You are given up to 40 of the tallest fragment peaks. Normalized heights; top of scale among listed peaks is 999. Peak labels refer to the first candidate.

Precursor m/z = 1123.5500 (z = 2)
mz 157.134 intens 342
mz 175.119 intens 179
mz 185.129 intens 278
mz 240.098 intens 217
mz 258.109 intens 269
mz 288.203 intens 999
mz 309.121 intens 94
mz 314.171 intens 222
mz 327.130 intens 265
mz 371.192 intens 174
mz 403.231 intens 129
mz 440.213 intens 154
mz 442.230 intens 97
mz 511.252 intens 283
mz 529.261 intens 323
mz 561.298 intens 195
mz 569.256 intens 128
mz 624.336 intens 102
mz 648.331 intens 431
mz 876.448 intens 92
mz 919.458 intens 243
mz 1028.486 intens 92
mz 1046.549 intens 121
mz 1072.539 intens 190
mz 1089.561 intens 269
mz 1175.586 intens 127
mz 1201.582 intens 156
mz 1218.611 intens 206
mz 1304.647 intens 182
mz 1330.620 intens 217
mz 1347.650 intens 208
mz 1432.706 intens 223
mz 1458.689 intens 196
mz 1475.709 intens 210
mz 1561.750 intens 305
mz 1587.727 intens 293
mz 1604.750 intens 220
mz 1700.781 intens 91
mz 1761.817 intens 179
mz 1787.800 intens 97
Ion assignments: 175.119: y1 +R, 288.203: y2 +L, 403.231: y3 +D, 561.298: y5 +SA, 648.331: y6 +S, 919.458: y8 +NR(cit), 1089.561: y10 +GL, 1218.611: y11 +E, 1347.650: y12 +E, 1475.709: y13 +Q, 1604.750: y14 +E, 185.129: b2 +AI, 314.171: b3 +E, 442.230: b4 +Q, 529.261: b5 +S, 1028.486: b9, 1072.539: y10-NH3, 1201.582: y11-NH3, 1330.620: y12-NH3, 1458.689: y13-NH3, 1587.727: y14-NH3, 511.252: b5-H2O, 624.336: b6-H2O, 157.134: a2, 240.098: internal-EQ-H2O, 258.109: internal-EQ, 371.192: internal-IEQ
Sequence: AIEQSIEQEEGLNR(cit)SSADLR
How sure: 0.80
Alternatives: AIEQSIEQEEGLN(deam)RSSADLR, 0.15
The site of the modification is ambiguous.
Observed mass: 2245.085 Da

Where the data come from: Organism of origin: Homo sapiens. Experimental condition: clinical group: histologically normal; time: adult; material: retina; extract: basic reversed-phase peptide fractionation; method: basic reversed-phase fractionation, LTQ Orbitrap Elite; fraction: 17. Enzymatic digestion was performed using trypsin. How were the ions fragmented? By HCD.